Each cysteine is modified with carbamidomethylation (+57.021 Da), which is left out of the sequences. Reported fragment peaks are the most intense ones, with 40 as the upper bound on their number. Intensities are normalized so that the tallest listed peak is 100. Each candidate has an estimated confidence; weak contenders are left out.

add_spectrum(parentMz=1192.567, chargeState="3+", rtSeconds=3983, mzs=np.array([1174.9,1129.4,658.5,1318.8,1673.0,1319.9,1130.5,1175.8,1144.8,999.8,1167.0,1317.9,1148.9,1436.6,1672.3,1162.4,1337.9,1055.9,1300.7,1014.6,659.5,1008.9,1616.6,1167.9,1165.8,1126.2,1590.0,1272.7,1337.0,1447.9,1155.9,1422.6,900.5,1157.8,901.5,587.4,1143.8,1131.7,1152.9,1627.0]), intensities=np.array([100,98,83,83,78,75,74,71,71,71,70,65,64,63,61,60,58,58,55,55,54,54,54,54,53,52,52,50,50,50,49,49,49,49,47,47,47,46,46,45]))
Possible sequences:
1. MSDLLQDVNQQLDQTANTLESTDQ[Deamidated]DIANQIRG (confidence 25%)
2. MSDLLQDVNQQLDQTANTLESTDQDIANQIRG picked at isotope +1 (confidence 20%)
3. MSDLLQDVNQQLDQTANTLESTDQDIAN[Deamidated]QIRG (confidence 10%)
4. MSDLLQDVNQQLDQTANTLESTDQDIANQ[Deamidated]IRG (confidence 10%)
5. none of these (confidence 35%)
Measured neutral mass: 3574.679 Da
Matched peaks under the best match:
y5: 587.4
y6: 658.5
b18-H2O 2+: 999.8
b18 2+: 1008.9
b10: 1144.8
y21 2+: 1152.9
b11: 1272.7
y12: 1318.8
y12 M+1: 1319.9
y24 2+: 1337.9
y13: 1447.9
b29 2+: 1616.6
b30 2+: 1673.0

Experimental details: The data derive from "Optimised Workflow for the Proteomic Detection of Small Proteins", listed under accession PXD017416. Sample from Bacillus subtilis subsp. subtilis str. 168. Recorded for this sample: strain: 168 trp+; material: cells (intracellular proteins); extract: Lys-C digest; method: LTQ Orbitrap Elite, CID. Tandem mass spectra were obtained by CID. MS2 resolution: low (0.5 m/z tolerance).